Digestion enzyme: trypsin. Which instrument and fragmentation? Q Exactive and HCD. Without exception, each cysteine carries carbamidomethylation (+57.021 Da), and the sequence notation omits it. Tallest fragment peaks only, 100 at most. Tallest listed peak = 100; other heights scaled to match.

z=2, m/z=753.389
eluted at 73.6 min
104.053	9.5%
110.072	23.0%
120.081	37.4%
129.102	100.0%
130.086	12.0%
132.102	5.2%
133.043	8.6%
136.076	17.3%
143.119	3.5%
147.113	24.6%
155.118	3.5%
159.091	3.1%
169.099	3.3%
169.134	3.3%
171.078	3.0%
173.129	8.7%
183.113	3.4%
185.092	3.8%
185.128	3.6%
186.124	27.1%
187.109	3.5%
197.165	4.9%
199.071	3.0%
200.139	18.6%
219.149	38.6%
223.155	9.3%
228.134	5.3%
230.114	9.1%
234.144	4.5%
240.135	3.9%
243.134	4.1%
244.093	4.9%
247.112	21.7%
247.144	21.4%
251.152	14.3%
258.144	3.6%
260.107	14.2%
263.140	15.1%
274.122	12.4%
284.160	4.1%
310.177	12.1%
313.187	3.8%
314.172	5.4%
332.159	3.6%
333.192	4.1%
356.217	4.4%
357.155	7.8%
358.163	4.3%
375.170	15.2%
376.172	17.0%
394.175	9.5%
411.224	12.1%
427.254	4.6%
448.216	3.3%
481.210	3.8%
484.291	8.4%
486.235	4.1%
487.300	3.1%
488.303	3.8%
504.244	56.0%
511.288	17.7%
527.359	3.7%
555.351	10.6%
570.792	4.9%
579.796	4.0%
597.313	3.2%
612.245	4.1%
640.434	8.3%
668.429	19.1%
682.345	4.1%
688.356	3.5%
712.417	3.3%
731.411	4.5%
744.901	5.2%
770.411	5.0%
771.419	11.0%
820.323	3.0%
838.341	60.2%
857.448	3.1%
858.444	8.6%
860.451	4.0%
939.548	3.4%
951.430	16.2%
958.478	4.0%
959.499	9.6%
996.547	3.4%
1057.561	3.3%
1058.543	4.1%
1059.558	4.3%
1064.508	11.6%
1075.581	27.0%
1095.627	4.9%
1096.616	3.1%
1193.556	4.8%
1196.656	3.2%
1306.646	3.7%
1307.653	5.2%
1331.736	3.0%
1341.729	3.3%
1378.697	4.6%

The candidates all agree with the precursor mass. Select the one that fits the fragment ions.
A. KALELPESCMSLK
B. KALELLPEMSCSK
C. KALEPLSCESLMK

Choice B, KALELLPEMSCSK. The b and y ion matches total 7 for A, 13 for B and 5 for C.

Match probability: 99%
Peaks accounted for: 104.053 (M immonium), 129.102 (y1-H2O), 130.086 (y1-NH3), 133.043 (C(cam) immonium), 147.113 (y1), 183.113 (b2-NH3), 200.139 (b2), 234.144 (y2), 314.172 (internal-ALE), 356.217 (internal-LEL), 376.172 (y3-H2O), 394.175 (y3), 427.254 (internal-ALEL), 481.210 (y4), 527.359 (a5), 555.351 (b5), 612.245 (y5), 640.434 (a6), 668.429 (b6), 820.323 (y7-H2O), 838.341 (y7), 951.430 (y8), 1064.508 (y9), 1193.556 (y10), 1306.646 (y11), 1307.653 (y11 iso1)